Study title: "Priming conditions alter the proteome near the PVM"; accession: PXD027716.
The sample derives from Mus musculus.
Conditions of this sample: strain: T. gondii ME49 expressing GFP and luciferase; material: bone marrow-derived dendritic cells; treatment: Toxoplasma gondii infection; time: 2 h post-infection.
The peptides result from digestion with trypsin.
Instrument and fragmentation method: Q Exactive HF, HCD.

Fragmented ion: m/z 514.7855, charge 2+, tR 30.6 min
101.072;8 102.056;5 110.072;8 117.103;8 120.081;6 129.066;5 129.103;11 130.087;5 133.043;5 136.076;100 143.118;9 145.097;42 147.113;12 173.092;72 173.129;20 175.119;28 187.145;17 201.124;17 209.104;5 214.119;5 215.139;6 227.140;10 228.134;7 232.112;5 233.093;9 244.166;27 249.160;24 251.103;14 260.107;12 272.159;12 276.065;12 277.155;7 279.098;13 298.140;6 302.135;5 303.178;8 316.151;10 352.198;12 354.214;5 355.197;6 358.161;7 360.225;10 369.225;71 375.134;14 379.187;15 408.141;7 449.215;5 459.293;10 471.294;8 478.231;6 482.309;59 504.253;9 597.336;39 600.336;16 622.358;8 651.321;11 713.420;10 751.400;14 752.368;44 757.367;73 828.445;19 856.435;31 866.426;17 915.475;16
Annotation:
101.072 → imm(Q)
102.056 → imm(E)
129.103 → y1-H2O
130.087 → y1-NH3
147.113 → y1
173.129 → a2
201.124 → b2
227.140 → y2-NH3
244.166 → y2
298.140 → b3-H2O
316.151 → b3
354.214 → y3-H2O
355.197 → y3-NH3
471.294 → y4
600.336 → y5
713.420 → y6
828.445 → y7
915.475 → y8
Candidate sequences:
  LSDLEVQPK 0.99
Modified residues: none
Monoisotopic mass: 1027.5550 Da
Mass error: +1.4 ppm
Intensity explained: 19%
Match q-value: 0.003
Protein match: Tumor necrosis factor alpha-induced protein 2 (Tnfaip2, Q61333)
Protein's organism: Mus musculus